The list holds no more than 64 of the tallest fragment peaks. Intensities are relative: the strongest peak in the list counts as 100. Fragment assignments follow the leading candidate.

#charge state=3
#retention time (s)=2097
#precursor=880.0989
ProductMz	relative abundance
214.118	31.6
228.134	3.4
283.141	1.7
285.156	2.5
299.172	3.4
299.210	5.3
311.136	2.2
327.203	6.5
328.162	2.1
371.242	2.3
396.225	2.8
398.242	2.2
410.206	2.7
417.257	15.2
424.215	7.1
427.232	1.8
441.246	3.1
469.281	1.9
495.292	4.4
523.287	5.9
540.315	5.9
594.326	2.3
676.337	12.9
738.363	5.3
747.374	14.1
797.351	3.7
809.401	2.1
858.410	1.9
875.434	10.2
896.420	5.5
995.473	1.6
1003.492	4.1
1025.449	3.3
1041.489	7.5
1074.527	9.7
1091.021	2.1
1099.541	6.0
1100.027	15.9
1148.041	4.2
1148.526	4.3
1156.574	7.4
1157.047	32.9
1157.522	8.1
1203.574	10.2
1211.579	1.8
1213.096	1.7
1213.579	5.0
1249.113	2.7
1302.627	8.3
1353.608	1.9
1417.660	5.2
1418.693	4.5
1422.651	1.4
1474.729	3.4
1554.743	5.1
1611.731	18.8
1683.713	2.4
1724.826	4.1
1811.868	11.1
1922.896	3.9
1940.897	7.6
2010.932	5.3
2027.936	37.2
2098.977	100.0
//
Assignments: y4+ = 417.26, y7+ +GSD = 676.34, y8+ +A = 747.37, y9+ +Q = 875.43, y10+ +Q = 1003.49, y11+ +A = 1074.53, y12+ +E = 1203.57, y13+ +V = 1302.63, y14+ +D = 1417.66, y15+ +H = 1554.74, y16+ +G = 1611.73, y17+ +L = 1724.83, y18+ +S = 1811.87, y19+ +E = 1940.90, y20+ +S = 2027.94, y21+ +A = 2098.98, y24++ +LNV = 1213.10, b3+ +AAA = 214.12, b4+ +L = 327.20, b5+ +N = 441.25, b6+ +V = 540.32, y9-NH3+ = 858.41, y19-H2O+ = 1922.90, y20-NH3+ = 2010.93, y21-NH3++ = 1041.49, y22-NH3++ = 1091.02, y23-NH3++ = 1148.04, b5-NH3+ = 424.22, b6-NH3+ = 523.29, b7-NH3+ = 594.33, b15-NH3+ = 1418.69, a4+ = 299.21, int LN = 228.13, int NVA = 285.16, int ALN = 299.17, int AQQ = 328.16, int ALNV = 398.24
Suggested sequence: AAALNVASESLGHDVEAQQAGSDGGKR
Reliability: very strong, 99%
Modifications: none; Monoisotopic mass: 2637.2743 Da; Precursor error: +0.2 ppm; Explained intensity: 74%; Bonds covered: 19 of 26; Organism: Sordaria macrospora; Order not shown by the fragments: G21-D23, G24-R27

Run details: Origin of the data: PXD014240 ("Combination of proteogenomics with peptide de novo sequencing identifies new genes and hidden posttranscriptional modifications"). Source organism: Sordaria macrospora. Sample details: strain: R19027 (wild type); genotype: wild type; genome: PRJNA391581; material: mycelium; time: 7 days; medium: BMM liquid medium; method: trypsin digestion, pH 8. The enzyme used for digestion was trypsin.